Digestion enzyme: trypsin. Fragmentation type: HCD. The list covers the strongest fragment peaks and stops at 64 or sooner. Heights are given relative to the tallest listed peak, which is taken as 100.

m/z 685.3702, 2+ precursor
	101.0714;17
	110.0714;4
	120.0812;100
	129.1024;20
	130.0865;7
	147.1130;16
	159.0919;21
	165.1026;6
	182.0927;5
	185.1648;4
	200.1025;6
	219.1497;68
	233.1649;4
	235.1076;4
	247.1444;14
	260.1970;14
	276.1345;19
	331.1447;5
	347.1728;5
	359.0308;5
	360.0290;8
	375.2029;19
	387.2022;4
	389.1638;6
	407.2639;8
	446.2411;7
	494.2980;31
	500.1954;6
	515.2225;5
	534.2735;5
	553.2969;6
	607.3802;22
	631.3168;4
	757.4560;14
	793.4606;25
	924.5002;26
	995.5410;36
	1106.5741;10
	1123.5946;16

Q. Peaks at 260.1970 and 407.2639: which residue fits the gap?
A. For a gap of 147.0669, the match is phenylalanine (F), with residue mass 147.0684.

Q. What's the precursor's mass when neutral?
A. 1368.726 Da, found by subtracting 1.00728 from the m/z and multiplying the difference by 2.

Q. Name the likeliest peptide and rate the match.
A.
- VFQAMWLSFLK - 99%

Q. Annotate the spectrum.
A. y1 at 147.11 | y2 at 260.20 | y3 at 407.26 | y4 at 494.30 | y5 at 607.38 | y6 at 793.46 | y7 at 924.50 | y8 at 995.54 | y9 at 1123.59 | b2 at 247.14 | b3 at 375.20 | b4 at 446.24 | y1-H2O at 129.10 | y1-NH3 at 130.09 | y9-NH3 at 1106.57 | y9-H2O 2+ at 553.30 | a2 at 219.15 | int(QA) at 200.10 | int(SF) at 235.11 | int(FQ) at 276.13 | int(QAM) at 331.14 | int(FQA) at 347.17 | int(WLS) at 387.20 | int(AMW) at 389.16 | int(WLSF) at 534.27 | Q immonium at 101.07 | F immonium at 120.08 | W immonium at 159.09

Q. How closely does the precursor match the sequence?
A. The error is -0.4 ppm relative to the theoretical m/z of 685.3705.